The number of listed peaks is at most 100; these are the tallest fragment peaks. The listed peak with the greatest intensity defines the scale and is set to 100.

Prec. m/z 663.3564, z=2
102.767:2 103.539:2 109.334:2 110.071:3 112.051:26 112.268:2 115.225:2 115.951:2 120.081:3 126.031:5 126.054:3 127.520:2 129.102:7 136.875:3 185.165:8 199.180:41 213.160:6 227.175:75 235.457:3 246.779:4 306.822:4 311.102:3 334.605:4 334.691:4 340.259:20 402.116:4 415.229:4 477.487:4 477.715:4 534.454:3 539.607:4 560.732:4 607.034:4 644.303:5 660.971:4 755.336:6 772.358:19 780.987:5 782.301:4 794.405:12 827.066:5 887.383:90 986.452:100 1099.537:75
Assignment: ILIVDQNDNGPK
Confidence in the match: 0.99
Other candidates: -
Modifications: none
Calculated monoisotopic mass: 1324.6987 Da
Error: -0.3 ppm
Backbone bonds with an ion: 6 of 11
Source protein: Uncharacterized protein (A0A913X787)
Precursor neutral mass: 1324.698 Da
Order taken from the database: N7-D8, N9-K12
Ion assignments:
y1-H2O 129.10
int. IV-CO 185.17
a2 199.18
int. IV 213.16
b2 227.18
b3 340.26
y4 415.23
y6 644.30
y7-NH3 755.34
y7 772.36
y8 887.38
y9 986.45
y10 1099.54

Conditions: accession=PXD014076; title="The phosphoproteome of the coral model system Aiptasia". The biological source of the sample is Exaiptasia diaphana. The sample: material: whole anemones; extract: TiO2 phosphopeptide enrichment after high pH fractionation. The peptides result from digestion with trypsin. Where isotope peaks gave a fragment's charge, it was converted to its singly charged m/z.